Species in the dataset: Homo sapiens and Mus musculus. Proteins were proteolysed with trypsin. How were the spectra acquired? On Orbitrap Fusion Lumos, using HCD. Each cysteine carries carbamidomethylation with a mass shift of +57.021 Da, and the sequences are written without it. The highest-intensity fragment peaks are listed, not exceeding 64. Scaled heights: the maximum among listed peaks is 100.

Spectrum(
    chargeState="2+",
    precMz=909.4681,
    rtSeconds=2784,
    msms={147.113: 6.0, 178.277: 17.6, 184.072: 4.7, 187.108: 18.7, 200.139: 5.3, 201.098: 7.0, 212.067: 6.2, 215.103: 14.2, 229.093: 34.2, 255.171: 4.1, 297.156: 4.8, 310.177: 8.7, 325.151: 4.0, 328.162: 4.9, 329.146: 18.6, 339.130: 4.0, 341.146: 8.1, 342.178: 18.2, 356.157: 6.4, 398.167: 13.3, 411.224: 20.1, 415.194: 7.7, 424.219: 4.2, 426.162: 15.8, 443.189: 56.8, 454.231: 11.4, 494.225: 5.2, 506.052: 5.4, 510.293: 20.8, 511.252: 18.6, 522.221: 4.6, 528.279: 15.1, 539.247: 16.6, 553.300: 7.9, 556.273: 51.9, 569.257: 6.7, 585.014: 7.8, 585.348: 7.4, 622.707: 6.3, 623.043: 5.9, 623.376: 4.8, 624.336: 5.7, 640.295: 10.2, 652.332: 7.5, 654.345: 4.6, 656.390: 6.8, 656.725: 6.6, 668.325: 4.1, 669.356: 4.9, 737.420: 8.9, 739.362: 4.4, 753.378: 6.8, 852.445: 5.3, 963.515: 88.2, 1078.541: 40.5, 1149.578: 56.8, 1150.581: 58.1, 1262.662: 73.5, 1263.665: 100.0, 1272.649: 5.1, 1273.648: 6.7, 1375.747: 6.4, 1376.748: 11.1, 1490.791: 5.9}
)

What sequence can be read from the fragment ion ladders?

Converting the precursor at m/z 909.4681 (2+) to neutral mass gives 1816.922 Da.

y series read C-terminus first; origin at water plus a proton (19.018):
y1 147.113: +128.095 = K
y2 310.177: +163.064 = Y
y3 411.224: +101.047 = T
y4 510.293: +99.069 = V
y5 623.376: +113.083 = L/I
y6 737.420: +114.044 = N
y8 963.515: +226.095 = perhaps E + P (order unknown)
y9 1078.541: +115.026 = D
y10 1149.578: +71.037 = A
y11 1262.662: +113.084 = L/I
y12 1375.747: +113.085 = L/I
From: last y ion; to: whole peptide (MH+); difference: 442.18 = residues left unassigned

From the N-terminus, the b series, with one proton (1.007) as its origin:
b2 215.103: +214.096 = perhaps D + V (order unknown)
b3 329.146: +114.043 = N
b4 443.189: +114.043 = N
b5 556.273: +113.084 = L/I
b6 669.356: +113.083 = L/I

From these steps alone: (214.096 Da)NNLLAD(226.095 Da)NLVTYK. Read L as L or I.

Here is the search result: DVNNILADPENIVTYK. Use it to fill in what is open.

- DV: calculated 214.095, observed 214.096
- PE: calculated 226.095, observed 226.095
The whole peptide comes to 1816.921 Da, against 1816.922 measured.

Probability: 99%
Fragment ions: 147.113 = y1; 187.108 = a2; 201.098 = int NN-CO; 215.103 = b2; 229.093 = int NN; 310.177 = y2; 328.162 = int VNN; 329.146 = b3; 341.146 = int PEN; 342.178 = int NNI; 411.224 = y3; 415.194 = a4; 426.162 = b4-NH3; 443.189 = b4; 454.231 = int PENI; 510.293 = y4; 528.279 = a5; 539.247 = b5-NH3; 553.300 = int PENIV; 556.273 = b5; 623.376 = y5; 652.332 = b6-NH3; 654.345 = int PENIVT; 669.356 = b6; 737.420 = y6; 963.515 = y8; 1078.541 = y9; 1149.578 = y10; 1150.581 = y10 isotope; 1262.662 = y11; 1263.665 = y11 isotope; 1375.747 = y12